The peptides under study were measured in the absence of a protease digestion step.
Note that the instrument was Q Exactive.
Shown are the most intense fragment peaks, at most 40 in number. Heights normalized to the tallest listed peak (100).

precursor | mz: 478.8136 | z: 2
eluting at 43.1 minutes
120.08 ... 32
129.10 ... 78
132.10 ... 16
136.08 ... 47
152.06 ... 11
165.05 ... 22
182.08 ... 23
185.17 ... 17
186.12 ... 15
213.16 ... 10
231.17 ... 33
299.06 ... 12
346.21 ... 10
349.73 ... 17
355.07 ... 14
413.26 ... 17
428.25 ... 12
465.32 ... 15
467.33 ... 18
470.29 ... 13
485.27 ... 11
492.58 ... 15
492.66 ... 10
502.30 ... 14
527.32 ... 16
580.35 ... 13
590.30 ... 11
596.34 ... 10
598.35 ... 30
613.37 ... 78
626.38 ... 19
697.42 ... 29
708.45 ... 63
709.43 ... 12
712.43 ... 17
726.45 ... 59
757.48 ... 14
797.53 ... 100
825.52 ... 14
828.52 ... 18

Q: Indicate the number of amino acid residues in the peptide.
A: The peptide has 9 residues.

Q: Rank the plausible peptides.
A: KADLGKIVL (confidence 0.99)

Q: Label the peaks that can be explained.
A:
  132.10 y1
  213.16 y2-H2O
  231.17 y2
  413.26 b8++
  428.25 b4
  470.29 prec-NH3++
  485.27 b5
  596.34 b6-NH3
  613.37 b6
  708.45 b7-H2O
  726.45 b7
  757.48 y7
  797.53 a8
  825.52 b8
  828.52 y8

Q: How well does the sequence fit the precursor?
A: The m/z calculates to 478.8106, so the error is +6.3 ppm.

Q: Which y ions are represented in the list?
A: y1, y2, y7 and y8.

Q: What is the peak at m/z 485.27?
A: Peak at m/z 485.27, assigned b5: the first 5 residues (KADLG), charge 1+.

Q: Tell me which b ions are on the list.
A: b4, b5, b6, b7 and b8.